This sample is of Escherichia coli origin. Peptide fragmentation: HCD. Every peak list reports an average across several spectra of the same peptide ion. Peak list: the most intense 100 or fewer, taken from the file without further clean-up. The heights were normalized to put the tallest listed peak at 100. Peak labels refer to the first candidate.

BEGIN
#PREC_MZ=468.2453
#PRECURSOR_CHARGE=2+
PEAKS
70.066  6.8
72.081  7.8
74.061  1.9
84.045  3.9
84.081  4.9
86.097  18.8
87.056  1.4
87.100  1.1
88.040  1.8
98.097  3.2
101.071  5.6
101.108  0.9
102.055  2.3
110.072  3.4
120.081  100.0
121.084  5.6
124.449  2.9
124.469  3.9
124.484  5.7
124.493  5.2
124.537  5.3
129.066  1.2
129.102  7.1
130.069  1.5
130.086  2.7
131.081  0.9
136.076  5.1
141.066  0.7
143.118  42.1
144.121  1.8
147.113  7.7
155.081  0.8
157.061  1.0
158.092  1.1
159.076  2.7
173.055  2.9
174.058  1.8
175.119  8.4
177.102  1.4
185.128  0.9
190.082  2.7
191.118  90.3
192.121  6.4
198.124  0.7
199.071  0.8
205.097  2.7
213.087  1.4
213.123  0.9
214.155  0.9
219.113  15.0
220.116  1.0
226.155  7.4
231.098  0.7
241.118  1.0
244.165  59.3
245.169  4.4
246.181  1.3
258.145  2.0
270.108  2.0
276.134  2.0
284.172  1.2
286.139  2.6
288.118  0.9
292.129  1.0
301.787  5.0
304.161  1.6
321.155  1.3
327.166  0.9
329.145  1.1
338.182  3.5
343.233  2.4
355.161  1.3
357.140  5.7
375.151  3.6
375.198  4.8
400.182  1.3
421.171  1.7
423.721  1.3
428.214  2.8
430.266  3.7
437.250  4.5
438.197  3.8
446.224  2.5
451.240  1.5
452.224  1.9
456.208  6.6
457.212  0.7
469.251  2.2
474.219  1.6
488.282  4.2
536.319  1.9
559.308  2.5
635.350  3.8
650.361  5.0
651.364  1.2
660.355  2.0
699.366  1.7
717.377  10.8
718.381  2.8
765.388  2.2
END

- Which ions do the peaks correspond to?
  120.081 F immonium, 191.118 a2, 244.165 y2, 219.113 b2, 717.377 y7, 72.081 V immonium, 147.113 y1, 226.155 y2-H2O, 129.102 y1-H2O, 70.066 P immonium, 192.121 a2 isotope, 121.084 F immonium isotope, 84.081 K-NH3 immonium, 245.169 y2 isotope, 84.045 E-H2O immonium, 430.266 y4, 375.151 int(GTES), 718.381 y7 isotope, 130.086 y1-NH3, 205.097 int(FG), 159.076 int(GT), 559.308 y5, 343.233 y3, 102.055 E immonium, 270.108 int(GTE-H2O), 276.134 b3, 660.355 y6, 74.061 T immonium, 699.366 y7-H2O, 213.087 int(TE-H2O), 177.102 int(FG-CO), 423.721 y8-H2O^2, 220.116 b2 isotope, 131.081 int(GT-CO), 288.118 int(GTE), 101.108 K immonium, 141.066 int(GT-H2O), 231.098 int(TE)

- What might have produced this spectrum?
  * AFGTESVPK	99%

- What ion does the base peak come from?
  The peak at m/z 120.081 is F immonium: the immonium ion of phenylalanine.

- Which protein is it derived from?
  Histidinol dehydrogenase (hisD, P06988), residues 194 to 202.

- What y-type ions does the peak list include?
  y1, y2, y3, y4, y5, y6 and y7.